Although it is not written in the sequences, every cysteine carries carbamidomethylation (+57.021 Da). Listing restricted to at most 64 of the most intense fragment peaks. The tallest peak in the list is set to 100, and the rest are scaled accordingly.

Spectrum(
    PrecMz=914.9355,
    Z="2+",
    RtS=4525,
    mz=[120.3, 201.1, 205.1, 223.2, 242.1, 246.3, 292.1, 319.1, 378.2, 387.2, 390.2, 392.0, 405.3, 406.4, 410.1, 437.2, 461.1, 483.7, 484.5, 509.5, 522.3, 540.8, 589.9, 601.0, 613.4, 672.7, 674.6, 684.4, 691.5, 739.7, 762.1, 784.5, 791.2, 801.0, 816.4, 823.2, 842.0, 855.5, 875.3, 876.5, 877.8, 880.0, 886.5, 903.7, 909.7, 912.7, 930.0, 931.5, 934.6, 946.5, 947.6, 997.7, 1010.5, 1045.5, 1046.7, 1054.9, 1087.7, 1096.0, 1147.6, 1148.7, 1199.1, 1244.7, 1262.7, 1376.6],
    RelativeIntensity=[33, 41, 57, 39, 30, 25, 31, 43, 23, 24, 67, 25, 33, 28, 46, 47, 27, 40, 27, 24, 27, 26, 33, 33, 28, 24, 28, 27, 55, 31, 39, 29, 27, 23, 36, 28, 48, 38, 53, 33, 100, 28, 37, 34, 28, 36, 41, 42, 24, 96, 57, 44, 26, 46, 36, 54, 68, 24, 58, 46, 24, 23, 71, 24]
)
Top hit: GFLSYDTVANANWASGR (confidence 0.99)
Modified residues: none; Molecular formula: C81H117N23O26; Calculated monoisotopic mass: 1827.8540 Da; Precursor mass error: +1.3 ppm; Backbone bonds with an ion: 8 of 16; Order not shown by the fragments: L3-S4, Y5-T7, N10-W13, S15-R17
Peak labels:
mz,ion
319.1,y3
390.2,y4
875.3,y8
946.5,y9
1045.5,y10
886.5,y16++
205.1,b2
405.3,b4
784.5,b7
387.2,b4-H2O
876.5,y8 isotope
947.6,y9 isotope
1046.7,y10 isotope

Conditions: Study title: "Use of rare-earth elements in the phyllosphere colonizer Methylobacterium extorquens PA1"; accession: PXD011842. The analysed material came from Methylorubrum extorquens PA1. Recorded for this sample: strain: PA1; material: bacterial cells. Proteolysis: trypsin. Instrument: Orbitrap Fusion; fragmentation: HCD. Expect fragment mass errors of up to 0.5 m/z.